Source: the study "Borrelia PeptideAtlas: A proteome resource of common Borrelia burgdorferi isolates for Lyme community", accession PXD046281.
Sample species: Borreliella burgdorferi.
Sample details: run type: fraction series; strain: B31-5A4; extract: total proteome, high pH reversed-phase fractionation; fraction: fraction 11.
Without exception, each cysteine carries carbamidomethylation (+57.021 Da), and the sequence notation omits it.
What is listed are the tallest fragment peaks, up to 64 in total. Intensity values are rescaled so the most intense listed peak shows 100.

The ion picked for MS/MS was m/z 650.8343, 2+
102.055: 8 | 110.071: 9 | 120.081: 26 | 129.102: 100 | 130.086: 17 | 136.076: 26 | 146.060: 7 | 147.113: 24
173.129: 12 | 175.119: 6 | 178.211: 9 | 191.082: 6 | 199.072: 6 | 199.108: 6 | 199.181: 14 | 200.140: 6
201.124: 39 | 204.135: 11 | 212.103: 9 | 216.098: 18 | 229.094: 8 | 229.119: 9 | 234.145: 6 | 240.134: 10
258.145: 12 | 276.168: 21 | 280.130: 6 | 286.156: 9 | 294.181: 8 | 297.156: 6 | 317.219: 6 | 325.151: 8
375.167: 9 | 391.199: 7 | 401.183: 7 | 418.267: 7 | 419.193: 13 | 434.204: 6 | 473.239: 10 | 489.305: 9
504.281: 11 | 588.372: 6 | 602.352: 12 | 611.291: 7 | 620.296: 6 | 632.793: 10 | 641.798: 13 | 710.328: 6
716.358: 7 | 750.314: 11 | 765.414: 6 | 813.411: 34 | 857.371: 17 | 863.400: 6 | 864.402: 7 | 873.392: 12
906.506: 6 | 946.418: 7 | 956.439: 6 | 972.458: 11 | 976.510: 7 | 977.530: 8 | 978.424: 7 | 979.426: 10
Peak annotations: none made
First choice: no confident match